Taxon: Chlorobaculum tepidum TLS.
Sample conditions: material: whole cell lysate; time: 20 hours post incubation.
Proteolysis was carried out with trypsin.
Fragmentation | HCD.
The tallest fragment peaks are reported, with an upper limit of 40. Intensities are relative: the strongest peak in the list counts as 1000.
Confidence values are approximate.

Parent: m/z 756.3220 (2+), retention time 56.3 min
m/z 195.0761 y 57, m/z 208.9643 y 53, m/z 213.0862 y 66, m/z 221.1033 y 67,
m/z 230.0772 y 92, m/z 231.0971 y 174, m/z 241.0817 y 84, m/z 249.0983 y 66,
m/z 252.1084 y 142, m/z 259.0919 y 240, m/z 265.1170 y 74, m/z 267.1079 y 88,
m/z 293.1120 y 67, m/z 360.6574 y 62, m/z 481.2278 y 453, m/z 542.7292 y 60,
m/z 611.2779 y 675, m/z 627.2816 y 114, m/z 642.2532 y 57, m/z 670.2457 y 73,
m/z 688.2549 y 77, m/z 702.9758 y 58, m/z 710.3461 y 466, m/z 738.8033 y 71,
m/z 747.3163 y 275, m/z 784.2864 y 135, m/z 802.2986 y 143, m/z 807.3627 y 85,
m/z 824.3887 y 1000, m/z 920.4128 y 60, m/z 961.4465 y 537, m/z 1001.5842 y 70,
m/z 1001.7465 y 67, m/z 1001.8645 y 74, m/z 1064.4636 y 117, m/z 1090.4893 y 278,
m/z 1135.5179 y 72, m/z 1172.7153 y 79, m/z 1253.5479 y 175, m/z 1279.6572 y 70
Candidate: EEYEHNVGYSER, 0.99
Chemical formula: C64H90N18O25
Precursor mass error: -2.0 ppm
Matched intensity: 81%
Backbone bonds with an ion: 6 of 11
Protein: Valine--tRNA ligase (valS, Q8KC74)
Protein positions: 346-357
Protein's organism: Chlorobaculum tepidum
Specificity: one end was not made by the enzyme
Order not shown by the fragments: G8-R12
Fragment annotation: {"y7+": 824.3887, "y5+": 611.2779, "y8+": 961.4465, "y6+": 710.3461, "y8++": 481.2278, "y9+": 1090.4893, "parent-H2O++": 747.3163, "b2+": 259.0919, "y10+": 1253.5479, "a2+": 231.0971, "b6+": 802.2986, "internal HN": 252.1084, "b6-H2O+": 784.2864, "y10++": 627.2816, "internal EH": 267.1079, "y7-NH3+": 807.3627, "b2-H2O+": 241.0817, "b5+": 688.2549, "internal EY-CO": 265.1170, "b5-H2O+": 670.2457, "internal EY": 293.1120, "internal EH-H2O": 249.0983}